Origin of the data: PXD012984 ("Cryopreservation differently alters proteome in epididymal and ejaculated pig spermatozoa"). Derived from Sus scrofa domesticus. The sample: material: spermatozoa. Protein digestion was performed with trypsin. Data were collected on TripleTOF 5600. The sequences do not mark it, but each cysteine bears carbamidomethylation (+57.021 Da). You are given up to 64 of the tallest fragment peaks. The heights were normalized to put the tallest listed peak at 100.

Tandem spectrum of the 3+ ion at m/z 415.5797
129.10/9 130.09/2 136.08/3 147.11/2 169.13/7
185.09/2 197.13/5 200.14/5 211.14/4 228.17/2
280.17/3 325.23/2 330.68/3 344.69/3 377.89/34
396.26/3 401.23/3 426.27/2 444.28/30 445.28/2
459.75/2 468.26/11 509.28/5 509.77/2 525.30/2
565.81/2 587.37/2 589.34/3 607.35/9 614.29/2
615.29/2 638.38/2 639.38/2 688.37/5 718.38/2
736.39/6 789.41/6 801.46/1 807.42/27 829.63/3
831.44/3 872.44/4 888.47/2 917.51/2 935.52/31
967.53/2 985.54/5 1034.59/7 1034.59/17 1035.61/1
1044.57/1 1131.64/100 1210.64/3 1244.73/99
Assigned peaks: [(147.11, "y1+ +K"), (444.28, "y4+ +PSI"), (607.35, "y5+ +Y"), (736.39, "y6+ +E"), (807.42, "y7+ +A"), (935.52, "y8+ +K"), (468.26, "y8++"), (1034.59, "y9+ +V"), (1131.64, "y10+ +P"), (377.89, "y10+++"), (211.14, "b2+ +LP"), (638.38, "b6+"), (801.46, "b7+ +Y"), (401.23, "b7++"), (985.54, "b9+ +PS"), (129.10, "y1-H2O+"), (426.27, "y4-H2O+"), (589.34, "y5-H2O+"), (718.38, "y6-H2O+"), (789.41, "y7-H2O+"), (917.51, "y8-H2O+"), (459.75, "y8-NH3++"), (509.28, "y9-NH3++"), (967.53, "b9-H2O+"), (1244.73, "precursor+"), (169.13, "int PV-CO"), (197.13, "int PV"), (200.14, "int KA"), (325.23, "int PVK"), (396.26, "int PVKA"), (525.30, "int PVKAE"), (688.37, "int PVKAEY"), (136.08, "Imm-Y")]
Candidates: {"LPVKAEYPSIK": 0.99}
Precursor mass error: -0.3 ppm
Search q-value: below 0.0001
Measured neutral mass: 1243.717 Da
Residues the ladder does not order: P8-S9